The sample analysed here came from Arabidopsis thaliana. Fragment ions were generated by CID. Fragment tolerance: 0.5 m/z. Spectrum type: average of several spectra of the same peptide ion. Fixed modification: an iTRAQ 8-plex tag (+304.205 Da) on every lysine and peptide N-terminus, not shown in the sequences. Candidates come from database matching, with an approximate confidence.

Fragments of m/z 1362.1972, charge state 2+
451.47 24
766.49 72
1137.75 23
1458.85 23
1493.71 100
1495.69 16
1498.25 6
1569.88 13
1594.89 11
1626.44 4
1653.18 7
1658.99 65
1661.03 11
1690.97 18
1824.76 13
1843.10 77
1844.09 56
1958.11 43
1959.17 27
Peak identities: {"y1+": 451.47, "y10+": 1458.85, "y12+": 1658.99, "y14+": 1843.10, "y15+": 1958.11, "b4+": 766.49, "b11+": 1493.71, "b12+": 1594.89, "y11-H2O+": 1569.88, "b13-NH3+": 1690.97, "y14+ 13C": 1844.09, "y15+ 13C": 1959.17}
Possible sequences:
1) QAFDDAIAELDTLGEESYK - 0.90
Formula: C106[13C]14H187N27[15N]2O42
Explained intensity: 87%
From protein: 14-3-3-like protein GF14 psi (GRF3, P42644)